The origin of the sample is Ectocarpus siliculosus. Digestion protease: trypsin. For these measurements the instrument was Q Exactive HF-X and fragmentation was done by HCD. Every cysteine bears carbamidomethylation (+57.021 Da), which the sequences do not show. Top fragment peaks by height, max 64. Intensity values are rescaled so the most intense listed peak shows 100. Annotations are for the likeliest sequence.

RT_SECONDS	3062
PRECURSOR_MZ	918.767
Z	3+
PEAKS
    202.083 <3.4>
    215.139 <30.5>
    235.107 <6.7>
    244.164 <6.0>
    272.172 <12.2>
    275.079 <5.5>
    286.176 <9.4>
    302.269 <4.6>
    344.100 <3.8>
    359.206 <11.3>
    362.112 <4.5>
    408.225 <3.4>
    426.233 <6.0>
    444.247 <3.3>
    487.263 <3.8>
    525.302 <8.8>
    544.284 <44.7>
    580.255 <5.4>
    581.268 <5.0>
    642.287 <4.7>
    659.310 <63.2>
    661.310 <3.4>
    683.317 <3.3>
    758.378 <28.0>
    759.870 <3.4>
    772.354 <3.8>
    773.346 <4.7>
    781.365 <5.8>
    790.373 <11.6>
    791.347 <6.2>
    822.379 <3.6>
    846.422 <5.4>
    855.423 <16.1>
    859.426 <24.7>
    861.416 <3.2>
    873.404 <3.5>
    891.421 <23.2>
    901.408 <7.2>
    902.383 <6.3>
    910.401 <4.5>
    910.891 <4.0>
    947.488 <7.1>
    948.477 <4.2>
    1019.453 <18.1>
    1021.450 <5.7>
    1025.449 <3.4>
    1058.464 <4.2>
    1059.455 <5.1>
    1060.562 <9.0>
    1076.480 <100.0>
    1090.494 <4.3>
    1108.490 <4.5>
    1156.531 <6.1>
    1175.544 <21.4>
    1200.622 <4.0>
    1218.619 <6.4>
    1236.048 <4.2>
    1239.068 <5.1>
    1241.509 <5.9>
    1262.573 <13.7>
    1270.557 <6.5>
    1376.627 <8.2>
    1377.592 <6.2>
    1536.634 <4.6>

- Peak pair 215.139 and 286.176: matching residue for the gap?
  The match is alanine (A): gap 71.037, residue mass 71.037.

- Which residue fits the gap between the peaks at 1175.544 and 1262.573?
  It works out to 87.029, which fits serine (S) (residue mass 87.032).

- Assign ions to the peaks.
  272.172 y2 +PR, 359.206 y3 +S, 487.263 y4 +Q, 544.284 y5 +G, 659.310 y6 +N(deam), 758.378 y7 +V, 859.426 y8 +T, 1019.453 y9 +C, 1076.480 y10 +G, 1175.544 y11 +V, 1262.573 y12 +S, 1376.627 y13 +N, 1536.634 y14 +C, 1270.557 y24++, 215.139 b2 +TL, 286.176 b3 +A, 444.247 b5 +GT, 947.488 b9, 1060.562 b10 +L, 1218.619 b12 +GT, 790.373 b15++ +CNS, 642.287 y6-NH3, 1058.464 y10-H2O, 1059.455 y10-NH3, 426.233 b5-H2O, 525.302 b6-H2O, 1200.622 b12-H2O, 781.365 b15-H2O++, 202.083 int. NS, 275.079 int. CN, 344.100 int. CNS-H2O, 362.112 int. CNS

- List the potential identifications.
  1) TLAGTVKEM(ox)LGTCNSVGCTVN(deam)GQSPR [99%]

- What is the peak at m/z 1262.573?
  The peak at m/z 1262.573 is assigned to y12, which represents the last 12 residues (SVGCTVNGQSPR), charge 1+.

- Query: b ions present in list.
  b2, b3, b5, b9, b10, b12 and b15.